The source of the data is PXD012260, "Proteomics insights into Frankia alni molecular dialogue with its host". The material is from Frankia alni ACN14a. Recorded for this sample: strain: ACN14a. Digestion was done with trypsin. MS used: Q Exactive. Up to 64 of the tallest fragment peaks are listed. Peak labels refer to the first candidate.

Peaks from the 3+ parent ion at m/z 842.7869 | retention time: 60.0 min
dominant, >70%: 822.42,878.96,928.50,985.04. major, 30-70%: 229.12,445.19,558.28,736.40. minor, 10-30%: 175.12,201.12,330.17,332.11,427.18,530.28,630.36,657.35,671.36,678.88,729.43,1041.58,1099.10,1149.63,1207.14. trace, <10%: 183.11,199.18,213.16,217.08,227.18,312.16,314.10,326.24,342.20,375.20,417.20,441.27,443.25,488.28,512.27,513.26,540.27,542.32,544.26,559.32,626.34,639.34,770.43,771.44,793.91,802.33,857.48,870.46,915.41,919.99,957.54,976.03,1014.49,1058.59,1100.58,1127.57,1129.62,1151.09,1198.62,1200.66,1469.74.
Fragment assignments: {"175.12": "y1", "199.18": "internal IL-CO", "201.12": "a2", "213.16": "internal LV", "217.08": "internal DT", "227.18": "internal IL", "229.12": "b2", "312.16": "b3-H2O", "314.10": "internal DTD-H2O", "326.24": "internal ILV", "330.17": "b3", "332.11": "internal DTD", "342.20": "internal DIL", "375.20": "y3", "417.20": "a4", "427.18": "b4-H2O", "441.27": "internal DILV", "443.25": "internal TDIL", "445.19": "b4", "488.28": "y4", "530.28": "a5", "540.27": "b5-H2O", "558.28": "b5", "559.32": "y5", "630.36": "y6", "671.36": "b6", "678.88": "y13^2+", "729.43": "y7", "736.40": "y14^2+", "770.43": "b7", "793.91": "y15^2+", "822.42": "y16^2+", "878.96": "y17^2+", "919.99": "y18-NH3^2+", "928.50": "y18^2+", "957.54": "y9", "976.03": "y19-H2O^2+", "985.04": "y19^2+", "1041.58": "y20^2+", "1058.59": "y10", "1099.10": "y21^2+", "1129.62": "y11", "1149.63": "y22^2+", "1198.62": "y23-NH3^2+", "1200.66": "y12", "1207.14": "y23^2+"}
Candidate: IDTDILVLGDDRAATDLVAALAER (prob. 99%)
Formula: C108H184N30O39; Theoretical neutral mass: 2525.3337 Da; Intensity explained: 89%; Bonds covered: 21 of 23; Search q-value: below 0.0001; From protein: Oxidoreductase (FRAAL5173, Q0RFD3); Location: 161-184; Species: Frankia alni; Precursor neutral mass: 2525.339 Da; Order not fixed by the main ion series: D16-L17, A22-E23